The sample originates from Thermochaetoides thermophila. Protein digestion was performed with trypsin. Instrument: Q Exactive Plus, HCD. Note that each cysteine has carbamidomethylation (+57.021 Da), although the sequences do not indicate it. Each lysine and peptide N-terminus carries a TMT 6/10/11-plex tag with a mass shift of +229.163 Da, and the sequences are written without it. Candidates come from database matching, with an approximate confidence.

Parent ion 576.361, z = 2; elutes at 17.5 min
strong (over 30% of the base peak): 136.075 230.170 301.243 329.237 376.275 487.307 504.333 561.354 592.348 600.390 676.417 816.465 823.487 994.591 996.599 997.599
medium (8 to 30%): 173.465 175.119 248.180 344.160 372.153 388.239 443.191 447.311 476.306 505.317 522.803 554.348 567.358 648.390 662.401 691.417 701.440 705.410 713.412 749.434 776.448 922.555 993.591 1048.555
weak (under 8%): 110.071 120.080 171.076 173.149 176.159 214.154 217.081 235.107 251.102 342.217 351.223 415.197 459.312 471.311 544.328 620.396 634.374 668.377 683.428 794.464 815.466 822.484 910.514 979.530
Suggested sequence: VFTAGAK
Posterior probability: 95%
Lower-ranked matches: none in contention
Mods: only the fixed ones | Molecular formula: C48[13C]8H92N10[15N]2O13 | Theoretical neutral mass: 1150.7116 Da | Matched intensity: 38% | Source protein: Uncharacterized protein (CTHT_0017830, G0S2N1) | Position in protein: 534-540 | Measured neutral mass: 1150.707 Da | Residues the ladder does not order: T3-A4
Assigned peaks: y1 (376.275), y2 (447.311), y3 (504.333), y5 (676.417), y6 (823.487), b1 (329.237), b2 (476.306), b4 (648.390), b5 (705.410), b6 (776.448), y3-NH3 (487.307), a1 (301.243), a4 (620.396), prec-H2O++ (567.358), F immonium (120.080), intact tag (230.170)
Probably co-isolated: SAVITDYSTGQK, 3+, precursor 576.66. Ions: b2 (388.239), y3 (561.354), b4 (600.390), y4 (662.401), b5 (701.440), y5 (749.434), b6 (816.465), b7 (979.530)